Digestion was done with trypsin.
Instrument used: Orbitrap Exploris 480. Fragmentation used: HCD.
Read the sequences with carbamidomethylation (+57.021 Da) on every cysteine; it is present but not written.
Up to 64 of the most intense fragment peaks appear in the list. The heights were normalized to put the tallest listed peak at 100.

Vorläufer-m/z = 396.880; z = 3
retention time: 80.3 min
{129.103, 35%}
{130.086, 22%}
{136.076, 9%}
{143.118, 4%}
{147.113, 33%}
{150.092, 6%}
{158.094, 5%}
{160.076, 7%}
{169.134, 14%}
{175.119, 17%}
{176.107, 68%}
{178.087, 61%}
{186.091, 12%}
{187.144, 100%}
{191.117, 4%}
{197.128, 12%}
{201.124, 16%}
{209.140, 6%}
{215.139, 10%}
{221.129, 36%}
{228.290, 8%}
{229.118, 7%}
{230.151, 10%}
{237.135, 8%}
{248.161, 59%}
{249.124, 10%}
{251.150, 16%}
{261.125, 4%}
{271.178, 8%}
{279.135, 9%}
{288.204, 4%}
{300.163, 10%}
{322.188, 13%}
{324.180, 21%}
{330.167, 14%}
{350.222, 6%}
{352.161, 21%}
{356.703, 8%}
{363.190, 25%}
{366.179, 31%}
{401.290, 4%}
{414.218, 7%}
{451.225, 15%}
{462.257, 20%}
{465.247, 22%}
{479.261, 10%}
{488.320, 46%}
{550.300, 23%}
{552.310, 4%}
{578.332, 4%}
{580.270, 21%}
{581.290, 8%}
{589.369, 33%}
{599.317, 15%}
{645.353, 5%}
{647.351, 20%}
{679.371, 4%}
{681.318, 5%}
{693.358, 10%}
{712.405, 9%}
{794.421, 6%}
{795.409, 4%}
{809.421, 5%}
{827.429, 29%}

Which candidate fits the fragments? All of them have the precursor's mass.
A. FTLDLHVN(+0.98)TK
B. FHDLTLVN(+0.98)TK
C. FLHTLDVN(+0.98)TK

A; FTLDLHVN(+0.98)TK. Matched b and y ions: 11 for A, 4 for B and 4 for C.

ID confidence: very high, 99%
Assignments:
* 129.103 = y1-H2O
* 130.086 = y1-NH3
* 147.113 = y1
* 221.129 = a2
* 230.151 = y2-H2O
* 248.161 = y2
* 249.124 = b2
* 300.163 = y5^2
* 330.167 = internal TLD
* 350.222 = internal LHV
* 352.161 = internal HVN(+0.98)
* 356.703 = y6^2
* 363.190 = y3
* 366.179 = internal DLH
* 414.218 = y7^2
* 462.257 = y4
* 465.247 = internal DLHV
* 479.261 = internal LDLH
* 599.317 = y5
* 712.405 = y6
* 809.421 = y7-H2O
* 827.429 = y7